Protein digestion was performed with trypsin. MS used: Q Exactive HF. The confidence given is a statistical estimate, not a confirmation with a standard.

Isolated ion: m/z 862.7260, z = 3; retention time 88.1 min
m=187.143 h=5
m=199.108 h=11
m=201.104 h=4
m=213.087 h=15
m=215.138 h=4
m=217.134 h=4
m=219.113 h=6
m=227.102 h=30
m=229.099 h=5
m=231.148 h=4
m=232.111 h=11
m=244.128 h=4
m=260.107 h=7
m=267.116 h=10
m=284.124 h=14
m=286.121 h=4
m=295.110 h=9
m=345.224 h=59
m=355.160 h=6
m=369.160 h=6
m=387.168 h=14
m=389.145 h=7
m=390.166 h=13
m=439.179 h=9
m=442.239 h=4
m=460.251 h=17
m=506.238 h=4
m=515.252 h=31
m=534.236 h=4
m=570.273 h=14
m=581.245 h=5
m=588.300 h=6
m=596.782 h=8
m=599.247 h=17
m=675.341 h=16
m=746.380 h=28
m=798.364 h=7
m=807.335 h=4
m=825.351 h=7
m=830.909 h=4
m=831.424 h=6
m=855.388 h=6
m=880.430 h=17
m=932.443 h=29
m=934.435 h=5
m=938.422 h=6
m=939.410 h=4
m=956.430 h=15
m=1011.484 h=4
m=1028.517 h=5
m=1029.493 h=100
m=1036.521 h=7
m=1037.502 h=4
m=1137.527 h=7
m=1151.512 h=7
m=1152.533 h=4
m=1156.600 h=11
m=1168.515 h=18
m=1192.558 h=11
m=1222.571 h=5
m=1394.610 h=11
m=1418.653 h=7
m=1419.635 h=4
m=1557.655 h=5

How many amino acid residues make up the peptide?
Residue count: 23.

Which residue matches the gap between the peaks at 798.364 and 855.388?
The two peaks differ by 57.024; this matches glycine (G), residue mass 57.021.

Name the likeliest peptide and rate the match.
  KYMFPMGTPDPEYPADASQN(deam)GIR | confident

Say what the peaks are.
199.108,TP internal
201.104,PM-28 internal
213.087,PD internal
227.102,PE internal
229.099,PM internal
267.116,YM-28 internal
284.124,PAD internal
286.121,PMG internal
295.110,YM internal
345.224,y3
355.160,PADA internal
387.168,PMGT internal
390.166,PEY internal
439.179,PDPE internal
442.239,y4-18
460.251,y4
515.252,y10^2
570.273,b4
596.782,y11^2
599.247,PMGTPD internal
675.341,y6
746.380,y7
798.364,b6
855.388,b7
932.443,y9
938.422,b8-18
939.410,b8-17
956.430,b8
1011.484,y10-18
1029.493,y10
1168.515,b10
1192.558,y11
1394.610,b12
1418.653,y13

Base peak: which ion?
m/z 1029.493 is due to y10, that is, the last 10 residues (PADASQNGIR), charge 1+.

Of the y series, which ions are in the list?
y3, y4, y6, y7, y9, y10, y11 and y13.